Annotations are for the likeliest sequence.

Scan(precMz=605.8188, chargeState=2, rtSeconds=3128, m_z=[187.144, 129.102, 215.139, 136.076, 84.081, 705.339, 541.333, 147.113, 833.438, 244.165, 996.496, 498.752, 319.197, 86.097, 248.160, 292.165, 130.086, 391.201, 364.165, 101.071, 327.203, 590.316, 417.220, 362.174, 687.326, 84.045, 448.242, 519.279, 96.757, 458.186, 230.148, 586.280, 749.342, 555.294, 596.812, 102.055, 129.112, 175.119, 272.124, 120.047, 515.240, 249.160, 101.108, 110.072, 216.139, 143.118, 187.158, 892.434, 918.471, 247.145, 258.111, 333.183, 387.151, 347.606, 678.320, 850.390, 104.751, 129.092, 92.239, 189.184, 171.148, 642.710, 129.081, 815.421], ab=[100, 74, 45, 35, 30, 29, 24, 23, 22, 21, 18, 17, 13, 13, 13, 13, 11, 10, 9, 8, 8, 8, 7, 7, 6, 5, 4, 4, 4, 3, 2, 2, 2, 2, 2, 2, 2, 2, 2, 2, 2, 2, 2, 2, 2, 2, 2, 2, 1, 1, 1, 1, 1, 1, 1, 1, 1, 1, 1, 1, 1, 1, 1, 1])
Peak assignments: 84.045 -> Imm-E-18, 84.081 -> Imm-K-17, 86.097 -> Imm-L/I, 101.108 -> Imm-K, 102.055 -> Imm-E, 129.102 -> y1-18, 130.086 -> y1-17, 136.076 -> Imm-Y, 147.113 -> y1, 187.144 -> a2, 215.139 -> b2, 230.148 -> y2-18, 248.160 -> y2, 272.124 -> int. AAE, 292.165 -> int. YK, 319.197 -> y3, 387.151 -> int. DAAE, 417.220 -> y8^2, 448.242 -> y4, 498.752 -> y9^2, 519.279 -> y5, 555.294 -> y10^2, 590.316 -> y6, 596.812 -> precursor-18^2, 687.326 -> y7-18, 705.339 -> y7, 815.421 -> y8-18, 833.438 -> y8, 892.434 -> b8, 996.496 -> y9
What it could be:
1. TLYKDAAEATK: near certain
Share of listed intensity explained: 79%
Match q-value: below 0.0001
Protein match: Carbonic anhydrase (TRIADDRAFT_63940, B3RXW0)
Neutral mass: 1209.623 Da
Residues whose order the peaks leave open: none

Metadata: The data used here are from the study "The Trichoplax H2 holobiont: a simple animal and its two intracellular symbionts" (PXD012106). Sample species: Trichoplax sp. H2. Recorded for this sample: material: whole animals. Digestion protease: trypsin. Instrument: Q Exactive (fragmentation by HCD).